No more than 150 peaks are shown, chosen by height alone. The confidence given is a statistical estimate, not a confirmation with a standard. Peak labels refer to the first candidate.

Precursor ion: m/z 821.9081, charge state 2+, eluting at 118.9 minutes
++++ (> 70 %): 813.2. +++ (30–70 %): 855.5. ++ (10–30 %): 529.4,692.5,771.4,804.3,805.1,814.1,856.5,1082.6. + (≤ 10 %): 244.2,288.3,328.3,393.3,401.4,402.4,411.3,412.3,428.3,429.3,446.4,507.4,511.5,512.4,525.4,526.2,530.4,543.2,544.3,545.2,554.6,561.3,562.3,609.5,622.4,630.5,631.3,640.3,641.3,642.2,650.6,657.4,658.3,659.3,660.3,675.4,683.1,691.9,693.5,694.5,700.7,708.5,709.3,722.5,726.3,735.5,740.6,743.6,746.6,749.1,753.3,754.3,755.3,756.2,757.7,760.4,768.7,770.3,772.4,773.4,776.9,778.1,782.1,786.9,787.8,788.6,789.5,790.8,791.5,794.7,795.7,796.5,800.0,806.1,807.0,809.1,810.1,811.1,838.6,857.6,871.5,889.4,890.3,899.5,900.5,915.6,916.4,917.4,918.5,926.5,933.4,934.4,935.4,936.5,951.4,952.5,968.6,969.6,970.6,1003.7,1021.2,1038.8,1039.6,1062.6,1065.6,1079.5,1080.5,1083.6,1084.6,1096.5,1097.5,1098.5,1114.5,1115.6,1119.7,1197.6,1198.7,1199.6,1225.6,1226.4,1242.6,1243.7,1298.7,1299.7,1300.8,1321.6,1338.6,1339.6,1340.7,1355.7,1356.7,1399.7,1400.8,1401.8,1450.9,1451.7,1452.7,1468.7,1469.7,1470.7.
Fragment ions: 288.3 [y(2)], 401.4 [y(3)], 529.4 [y(4)], 692.5 [y(5)], 855.5 [y(6)], 968.6 [y(7)], 1082.6 [y(8)], 1197.6 [y(9)], 1298.7 [y(10)], 1399.7 [y(11)], 951.4 [b(8)], 543.2 [b(5)-H2O], 658.3 [b(6)-NH3], 770.3 [b(7)-H2O], 771.4 [b(7)-NH3], 934.4 [b(8)-NH3], 1097.5 [b(9)-NH3], 1338.6 [b(11)-NH3], 813.2 [precursor-H2O++], 402.4 [y(3) 13C], 530.4 [y(4) 13C], 659.3 [b(6)-NH3 13C], 693.5 [y(5) 13C], 772.4 [b(7)-NH3 13C], 856.5 [y(6) 13C], 935.4 [b(8)-NH3 13C], 952.5 [b(8) 13C], 969.6 [y(7) 13C], 1083.6 [y(8) 13C], 1098.5 [b(9)-NH3 13C], 1198.7 [y(9) 13C], 1299.7 [y(10) 13C], 1339.6 [b(11)-NH3 13C], 1400.8 [y(11) 13C]
Putative peptide: QDTTDNLYYQLLR
ID confidence: almost certain, 99%
Modified residues: none | Theoretical neutral mass: 1641.7999 Da | Error: +1.1 ppm | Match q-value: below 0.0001

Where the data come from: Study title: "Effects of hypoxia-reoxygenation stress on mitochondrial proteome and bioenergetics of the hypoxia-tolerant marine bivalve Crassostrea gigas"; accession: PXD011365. The sample under study is from Magallana gigas. Conditions of this sample: material: gill mitochondria; extract: phosphoprotein-enriched mitochondrial proteins. Digestion of the proteins employed trypsin. Note that fragmentation was by CID. Fragment masses are of low resolution, good to about 0.5 m/z.